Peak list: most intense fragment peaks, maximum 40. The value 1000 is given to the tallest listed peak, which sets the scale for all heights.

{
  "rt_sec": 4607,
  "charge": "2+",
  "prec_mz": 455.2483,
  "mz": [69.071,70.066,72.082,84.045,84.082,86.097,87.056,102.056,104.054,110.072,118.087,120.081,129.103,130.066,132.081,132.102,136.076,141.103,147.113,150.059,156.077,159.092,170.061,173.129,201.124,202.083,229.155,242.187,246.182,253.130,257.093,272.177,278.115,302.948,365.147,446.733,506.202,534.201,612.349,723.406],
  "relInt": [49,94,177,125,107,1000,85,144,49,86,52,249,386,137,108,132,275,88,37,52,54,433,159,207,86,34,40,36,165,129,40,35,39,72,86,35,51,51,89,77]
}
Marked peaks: 72.08 imm. V | 84.08 imm. K-NH3 | 86.10 imm. L/I | 87.06 imm. N | 118.09 y1 | 136.08 imm. Y | 159.09 imm. W | 202.08 int SN | 229.16 y2-NH3 | 242.19 int IK | 246.18 y2 | 278.12 int NY | 365.15 int SNY | 446.73 precursor-NH3²⁺ | 534.20 b4-NH3 | 723.41 y6
Rank 1: WSNYIKV (confidence 45%); alternatively another sequence or form (confidence 55%)
Measured neutral mass: 908.482 Da

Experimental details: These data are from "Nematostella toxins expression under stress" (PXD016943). The sample comes from Nematostella vectensis. Conditions of this sample: material: whole polyps (3 females pooled); strain: North Carolina population; treatment: control (20 °C, normal conditions). Cleavage enzyme: trypsin. How were the spectra acquired? On Q Exactive, using HCD.